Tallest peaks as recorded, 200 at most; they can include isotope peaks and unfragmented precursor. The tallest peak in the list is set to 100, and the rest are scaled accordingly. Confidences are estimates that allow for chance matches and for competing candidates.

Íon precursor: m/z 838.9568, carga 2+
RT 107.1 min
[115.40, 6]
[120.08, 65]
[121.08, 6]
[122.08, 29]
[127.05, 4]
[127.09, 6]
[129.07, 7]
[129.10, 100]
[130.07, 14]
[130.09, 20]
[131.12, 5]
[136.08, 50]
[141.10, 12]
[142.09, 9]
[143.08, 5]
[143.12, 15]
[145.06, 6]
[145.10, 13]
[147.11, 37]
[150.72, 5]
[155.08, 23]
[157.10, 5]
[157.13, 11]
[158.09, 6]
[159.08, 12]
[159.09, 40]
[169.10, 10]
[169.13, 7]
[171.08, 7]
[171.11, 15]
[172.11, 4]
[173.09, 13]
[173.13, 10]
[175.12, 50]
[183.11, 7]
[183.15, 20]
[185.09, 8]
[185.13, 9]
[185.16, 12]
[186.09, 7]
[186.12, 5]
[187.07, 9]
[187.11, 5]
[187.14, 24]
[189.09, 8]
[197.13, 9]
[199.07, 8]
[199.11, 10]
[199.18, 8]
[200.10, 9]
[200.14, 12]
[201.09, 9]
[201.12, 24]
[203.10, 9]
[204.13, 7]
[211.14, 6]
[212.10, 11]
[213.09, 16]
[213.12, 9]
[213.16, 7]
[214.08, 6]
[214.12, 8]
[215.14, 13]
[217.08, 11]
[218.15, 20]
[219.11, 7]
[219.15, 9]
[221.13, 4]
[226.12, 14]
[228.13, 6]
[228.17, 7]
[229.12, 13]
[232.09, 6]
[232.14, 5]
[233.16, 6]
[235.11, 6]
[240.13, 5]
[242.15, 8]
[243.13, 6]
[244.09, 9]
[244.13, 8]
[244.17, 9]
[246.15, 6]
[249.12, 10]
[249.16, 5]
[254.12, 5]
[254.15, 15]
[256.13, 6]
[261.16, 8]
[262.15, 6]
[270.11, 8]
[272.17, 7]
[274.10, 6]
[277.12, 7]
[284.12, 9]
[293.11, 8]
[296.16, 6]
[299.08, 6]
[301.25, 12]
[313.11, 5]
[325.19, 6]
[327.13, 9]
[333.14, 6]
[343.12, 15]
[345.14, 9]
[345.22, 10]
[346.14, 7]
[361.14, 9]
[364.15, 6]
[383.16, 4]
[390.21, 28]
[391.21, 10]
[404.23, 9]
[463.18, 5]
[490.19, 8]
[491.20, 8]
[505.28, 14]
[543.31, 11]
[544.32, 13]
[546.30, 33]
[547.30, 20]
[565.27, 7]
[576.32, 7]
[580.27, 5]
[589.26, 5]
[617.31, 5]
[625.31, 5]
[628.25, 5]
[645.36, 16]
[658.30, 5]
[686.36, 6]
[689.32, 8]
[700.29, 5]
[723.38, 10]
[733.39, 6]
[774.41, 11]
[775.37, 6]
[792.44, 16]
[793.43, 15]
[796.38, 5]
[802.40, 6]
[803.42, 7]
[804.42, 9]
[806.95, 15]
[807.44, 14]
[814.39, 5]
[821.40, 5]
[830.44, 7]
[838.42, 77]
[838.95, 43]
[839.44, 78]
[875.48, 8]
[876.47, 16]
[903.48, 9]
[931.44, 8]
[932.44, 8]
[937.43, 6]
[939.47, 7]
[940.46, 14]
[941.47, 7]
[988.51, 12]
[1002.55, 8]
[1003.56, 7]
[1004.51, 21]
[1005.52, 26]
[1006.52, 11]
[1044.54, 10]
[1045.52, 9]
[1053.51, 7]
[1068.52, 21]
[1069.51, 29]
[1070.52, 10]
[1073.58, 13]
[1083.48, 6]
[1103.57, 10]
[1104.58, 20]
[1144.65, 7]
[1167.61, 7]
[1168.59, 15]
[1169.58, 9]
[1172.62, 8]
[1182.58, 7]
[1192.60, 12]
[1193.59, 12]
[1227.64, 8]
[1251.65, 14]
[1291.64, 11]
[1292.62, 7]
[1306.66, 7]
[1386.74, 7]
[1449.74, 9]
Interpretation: KVAAM(diox)AAVVDLATWAK, 0.90
Chemical formula: C75H125N19O22S | Calculated mass: 1675.8967 Da | Precursor error: +1.4 ppm | Intensity explained: 19% | Backbone bonds with an ion: 12 of 15 | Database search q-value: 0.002
Labelled peaks: y(1)-H2O+ = 129.10, precursor++ = 838.95, Imm-W = 159.09, y(1)+ = 147.11, y(2)-NH3+ = 201.12, y(1)-NH3+ = 130.09, y(2)+ = 218.15, y(4)+ = 505.28, y(10)+ = 1073.58, b(10)+ = 988.51, y(2)-H2O+ = 200.14, b(8)+ = 774.41, y(8)+ = 903.48, y(3)+ = 404.23, y(7)+ = 804.42, y(14)+ = 1449.74, y(9)+ = 1002.55, b(12)+ = 1172.62, y(11)+ = 1144.65, y(5)+ = 576.32, precursor-NH3++ = 830.44, y(9)+ isotope = 1003.56, b(2)+ = 228.17, b(2)-NH3+ = 211.14

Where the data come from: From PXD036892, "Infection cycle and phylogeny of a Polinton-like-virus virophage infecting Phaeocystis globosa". Digested with trypsin. Fragmented by HCD.